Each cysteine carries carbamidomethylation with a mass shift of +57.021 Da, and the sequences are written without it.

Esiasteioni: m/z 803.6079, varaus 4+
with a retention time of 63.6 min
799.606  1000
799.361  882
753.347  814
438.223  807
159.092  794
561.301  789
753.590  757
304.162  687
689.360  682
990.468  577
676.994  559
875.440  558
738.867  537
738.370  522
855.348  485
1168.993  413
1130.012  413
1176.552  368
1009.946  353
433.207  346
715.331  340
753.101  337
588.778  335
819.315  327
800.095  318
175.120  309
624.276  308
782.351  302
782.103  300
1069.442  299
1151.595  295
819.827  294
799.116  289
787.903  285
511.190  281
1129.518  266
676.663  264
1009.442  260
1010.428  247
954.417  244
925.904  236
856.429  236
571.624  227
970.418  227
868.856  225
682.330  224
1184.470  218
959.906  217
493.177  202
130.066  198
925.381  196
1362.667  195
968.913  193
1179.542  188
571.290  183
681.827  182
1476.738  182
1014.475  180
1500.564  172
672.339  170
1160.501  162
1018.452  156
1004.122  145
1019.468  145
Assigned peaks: imm W = 159.09, y1 = 175.12, y2 = 304.16, y3 = 433.21, y6^2+ = 438.22, b6-H2O = 493.18, b6 = 511.19, y4 = 561.30, y13^3+ = 571.29, y13^3+ isotope = 571.62, y8^2+ = 588.78, b7 = 624.28, y5-NH3 = 672.34, y16^3+ = 676.66, y16^3+ isotope = 676.99, y10^2+ = 681.83, y10^2+ isotope = 682.33, y5 = 689.36, y11^2+ = 738.37, y11^2+ isotope = 738.87, y26^4+ = 753.10, y18^3+ = 753.35, y12^2+ = 787.90, precursor-H2O^4+ = 799.12, precursor-NH3^4+ = 799.36, precursor-NH3^4+ isotope = 799.61, b16^2+ = 819.32, b9 = 855.35, y13^2+ = 856.43, b17^2+ = 868.86, y6 = 875.44, b18^2+ = 925.38, b10 = 954.42, b19-H2O^2+ = 959.91, b19^2+ = 968.91, y7 = 990.47, b20-H2O^2+ = 1009.44, b20-NH3^2+ = 1009.95, y16^2+ = 1014.48, b20^2+ = 1018.45, b11 = 1069.44, y18^2+ = 1129.52, y18^2+ isotope = 1130.01, b22-NH3^2+ = 1160.50, b22^2+ = 1168.99, y8 = 1176.55, b12 = 1184.47, y10 = 1362.67, b15 = 1500.56
Peptide: SN(deam)GGGHLCAVDDSNDHVLSVWDWQKEER [95%]
Mods: deamidation on N2; Calculated monoisotopic mass: 3210.4061 Da; Mass error: -1.1 ppm; Matched intensity: 82%; From protein: Echinoderm microtubule-associated protein-like 1 (Eml1, Q05BC3); Position in protein: 335-362; Taxon: Mus musculus; Neutral mass: 3210.402 Da; Residues the ladder does not order: S1-N2, G3-H6, C8-A9, S13-D15

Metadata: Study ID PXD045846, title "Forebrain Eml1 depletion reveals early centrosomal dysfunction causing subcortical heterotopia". Sample source (organism): Mus musculus. Recorded for this sample: strain: Neuro2A; material: cells; genotype: BioID-EML1 T243A mutant; treatment: biotin; dose: 0.05 mM; extract: streptavidin pull-down of biotinylated proteins. The digesting enzyme was trypsin. The peptide ions were fragmented by HCD; the mass spectrometer was Q Exactive.